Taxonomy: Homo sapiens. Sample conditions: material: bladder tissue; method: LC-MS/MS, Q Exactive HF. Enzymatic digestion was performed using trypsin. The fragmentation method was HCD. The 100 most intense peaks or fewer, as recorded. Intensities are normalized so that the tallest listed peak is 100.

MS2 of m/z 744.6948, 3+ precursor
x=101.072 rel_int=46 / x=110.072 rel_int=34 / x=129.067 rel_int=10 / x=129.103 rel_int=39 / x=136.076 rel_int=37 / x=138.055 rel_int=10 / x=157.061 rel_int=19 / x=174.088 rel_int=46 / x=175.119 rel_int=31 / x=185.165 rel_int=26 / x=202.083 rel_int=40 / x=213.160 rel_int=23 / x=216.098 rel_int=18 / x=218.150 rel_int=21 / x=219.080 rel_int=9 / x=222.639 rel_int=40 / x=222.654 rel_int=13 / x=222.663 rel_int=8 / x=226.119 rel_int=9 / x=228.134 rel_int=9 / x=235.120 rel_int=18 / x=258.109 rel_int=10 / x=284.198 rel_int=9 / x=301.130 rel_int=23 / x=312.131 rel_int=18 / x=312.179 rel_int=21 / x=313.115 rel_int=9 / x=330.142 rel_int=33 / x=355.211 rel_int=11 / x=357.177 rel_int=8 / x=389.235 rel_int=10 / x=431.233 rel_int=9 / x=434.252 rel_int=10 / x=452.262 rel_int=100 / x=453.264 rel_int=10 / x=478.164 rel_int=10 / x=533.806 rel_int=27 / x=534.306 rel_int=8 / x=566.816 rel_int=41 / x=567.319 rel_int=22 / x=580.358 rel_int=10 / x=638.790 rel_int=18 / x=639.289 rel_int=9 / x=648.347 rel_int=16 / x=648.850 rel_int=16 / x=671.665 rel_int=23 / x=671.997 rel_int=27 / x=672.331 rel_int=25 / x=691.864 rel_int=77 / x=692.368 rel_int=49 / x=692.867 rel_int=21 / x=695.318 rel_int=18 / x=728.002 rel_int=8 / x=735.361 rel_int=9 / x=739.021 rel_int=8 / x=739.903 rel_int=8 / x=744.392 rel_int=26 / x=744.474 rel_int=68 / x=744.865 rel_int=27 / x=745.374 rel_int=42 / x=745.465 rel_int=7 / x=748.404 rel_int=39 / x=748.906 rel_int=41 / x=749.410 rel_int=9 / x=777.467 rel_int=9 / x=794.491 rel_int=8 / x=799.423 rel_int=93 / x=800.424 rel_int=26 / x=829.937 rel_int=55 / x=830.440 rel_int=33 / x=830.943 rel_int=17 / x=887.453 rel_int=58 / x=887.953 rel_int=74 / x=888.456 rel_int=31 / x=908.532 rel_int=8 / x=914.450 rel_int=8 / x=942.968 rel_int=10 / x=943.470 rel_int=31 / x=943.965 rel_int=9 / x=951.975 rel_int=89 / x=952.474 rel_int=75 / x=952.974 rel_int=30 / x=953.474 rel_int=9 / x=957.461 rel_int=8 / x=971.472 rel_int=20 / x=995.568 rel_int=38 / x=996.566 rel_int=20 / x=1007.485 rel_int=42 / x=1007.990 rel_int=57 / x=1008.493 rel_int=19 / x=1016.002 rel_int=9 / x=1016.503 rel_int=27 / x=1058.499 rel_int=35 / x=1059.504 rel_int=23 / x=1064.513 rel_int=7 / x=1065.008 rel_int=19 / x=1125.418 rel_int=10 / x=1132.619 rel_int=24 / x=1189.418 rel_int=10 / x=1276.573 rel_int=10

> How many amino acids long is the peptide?
19 residues long.

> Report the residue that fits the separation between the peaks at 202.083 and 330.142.
The difference is 128.059, which corresponds to glutamine (Q), residue mass 128.059.

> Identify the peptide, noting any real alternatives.
1. NSQEDYLSYHSNTLKPHAK	secure

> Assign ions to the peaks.
101.072  Q immonium
110.072  H immonium
129.103  y1-H2O
136.076  Y immonium
174.088  a2
202.083  b2
216.098  SQ internal
218.150  y2
235.120  PH internal
258.109  QE internal
301.130  YH internal
312.131  b3-H2O
313.115  b3-NH3
330.142  b3
355.211  y3
389.235  y7-NH3^2
434.252  y4-H2O
452.262  y4
453.264  y4 isotope
566.816  y10^2
567.319  y10^2 isotope
580.358  y5
648.347  y11^2
648.850  y11^2 isotope
691.864  y12^2
692.368  y12^2 isotope
692.867  y12^2 2nd isotope
739.021  parent-NH3^3
748.404  y13^2
748.906  y13^2 isotope
749.410  y13^2 2nd isotope
777.467  y7-NH3
794.491  y7
829.937  y14^2
830.440  y14^2 isotope
830.943  y14^2 2nd isotope
887.453  y15^2
887.953  y15^2 isotope
888.456  y15^2 2nd isotope
908.532  y8
942.968  y16-H2O^2
951.975  y16^2
952.474  y16^2 isotope
952.974  y16^2 2nd isotope
953.474  y16^2 3rd isotope
995.568  y9
996.566  y9 isotope
1007.485  y17-NH3^2
1007.990  y17-NH3^2 isotope
1008.493  y17-NH3^2 2nd isotope
1016.002  y17^2
1132.619  y10

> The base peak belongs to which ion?
You are looking at y4 at m/z 452.262, which corresponds to the last 4 residues (PHAK), charge 1+.

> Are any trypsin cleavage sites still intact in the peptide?
Missed sites: 0.

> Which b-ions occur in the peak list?
b2 and b3.